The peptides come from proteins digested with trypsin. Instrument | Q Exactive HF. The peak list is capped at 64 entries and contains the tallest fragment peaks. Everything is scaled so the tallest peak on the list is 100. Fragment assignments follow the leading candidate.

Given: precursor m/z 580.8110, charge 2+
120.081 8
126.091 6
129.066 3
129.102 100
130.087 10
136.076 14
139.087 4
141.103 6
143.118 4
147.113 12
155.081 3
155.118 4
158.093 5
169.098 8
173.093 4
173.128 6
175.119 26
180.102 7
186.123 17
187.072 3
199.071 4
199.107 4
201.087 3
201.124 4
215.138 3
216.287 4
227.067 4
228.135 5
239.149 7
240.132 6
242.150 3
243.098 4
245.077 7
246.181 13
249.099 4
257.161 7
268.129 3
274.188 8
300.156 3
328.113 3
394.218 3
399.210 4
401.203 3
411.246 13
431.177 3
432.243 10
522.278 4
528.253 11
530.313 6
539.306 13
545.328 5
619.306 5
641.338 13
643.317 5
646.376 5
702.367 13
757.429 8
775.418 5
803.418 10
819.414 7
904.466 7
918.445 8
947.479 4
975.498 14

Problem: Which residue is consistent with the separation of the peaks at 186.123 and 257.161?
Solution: Peak-to-peak difference 71.038; matches alanine (A), residue mass 71.037.

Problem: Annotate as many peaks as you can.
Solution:
y1+ +K	147.113
y2+ +V	246.181
y4+ +GE	432.243
y5+ +L	545.328
y6+ +T	646.376
y7+ +E	775.418
y8+ +E	904.466
y9+ +A	975.498
b2+ +GK	186.123
b3+ +A	257.161
y1-H2O+	129.102
y1-NH3+	130.087
b2-NH3+	169.098
b3-H2O+	239.149
b3-NH3+	240.132
internal LGE	300.156
internal ETLG	401.203
internal AEET	431.177

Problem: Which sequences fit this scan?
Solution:
#1 GKAEETLGEVK - confident